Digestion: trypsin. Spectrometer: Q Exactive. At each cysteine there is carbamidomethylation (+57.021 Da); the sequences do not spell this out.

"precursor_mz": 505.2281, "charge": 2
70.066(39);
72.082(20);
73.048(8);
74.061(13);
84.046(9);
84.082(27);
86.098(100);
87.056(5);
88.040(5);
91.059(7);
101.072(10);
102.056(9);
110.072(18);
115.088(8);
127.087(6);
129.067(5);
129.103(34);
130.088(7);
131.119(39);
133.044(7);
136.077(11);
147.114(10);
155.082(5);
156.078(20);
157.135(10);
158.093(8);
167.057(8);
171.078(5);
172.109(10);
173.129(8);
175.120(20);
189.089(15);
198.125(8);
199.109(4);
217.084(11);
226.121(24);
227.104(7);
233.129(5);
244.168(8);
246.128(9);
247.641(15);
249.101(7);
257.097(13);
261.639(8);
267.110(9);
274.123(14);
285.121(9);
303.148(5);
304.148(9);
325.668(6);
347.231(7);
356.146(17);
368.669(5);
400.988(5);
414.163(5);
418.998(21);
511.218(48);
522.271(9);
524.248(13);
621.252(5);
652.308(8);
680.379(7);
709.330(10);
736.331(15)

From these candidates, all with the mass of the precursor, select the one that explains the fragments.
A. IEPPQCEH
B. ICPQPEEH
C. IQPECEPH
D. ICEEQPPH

(B)
Count the b and y ions that match: 2 for A, 7 for B, 1 for C and 5 for D.

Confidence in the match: almost certain, 98%
Annotation: 156.08 [y(1)], 285.12 [y(2)], 414.16 [y(3)], 511.22 [y(4)], 736.33 [y(6)], 368.67 [y(6)²⁺], 274.12 [b(2)], 267.11 [y(2)-H2O], 246.13 [a(2)], 356.15 [internal PEE], 70.07 [imm. P], 84.05 [imm. E-H2O], 86.10 [imm. L/I], 101.07 [imm. Q], 102.06 [imm. E], 110.07 [imm. H], 133.04 [imm. C(cam)]